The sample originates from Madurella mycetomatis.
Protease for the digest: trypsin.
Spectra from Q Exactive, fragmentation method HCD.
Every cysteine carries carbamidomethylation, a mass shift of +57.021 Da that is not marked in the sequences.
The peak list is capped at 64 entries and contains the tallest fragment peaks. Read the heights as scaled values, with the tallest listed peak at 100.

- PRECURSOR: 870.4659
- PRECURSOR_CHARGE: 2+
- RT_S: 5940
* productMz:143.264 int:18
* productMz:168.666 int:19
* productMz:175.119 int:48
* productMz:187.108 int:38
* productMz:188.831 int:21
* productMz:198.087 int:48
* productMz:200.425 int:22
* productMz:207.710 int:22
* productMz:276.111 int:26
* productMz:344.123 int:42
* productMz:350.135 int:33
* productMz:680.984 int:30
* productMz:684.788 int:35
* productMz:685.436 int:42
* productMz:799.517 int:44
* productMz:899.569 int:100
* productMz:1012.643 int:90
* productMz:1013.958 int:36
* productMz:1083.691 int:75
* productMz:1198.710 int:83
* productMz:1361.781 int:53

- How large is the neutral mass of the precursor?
  1738.917 Da, obtained as 2 × (m/z − 1.00728).

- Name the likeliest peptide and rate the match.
  QSYYDALTLINGLLR
Probability correct: 0.99

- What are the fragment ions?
  y8 899.569
y9 1012.643
y11 1198.710
y10 1083.691
y12 1361.781
y1 175.119
b2-H2O 198.087
y6 685.436
int(YDA) 350.135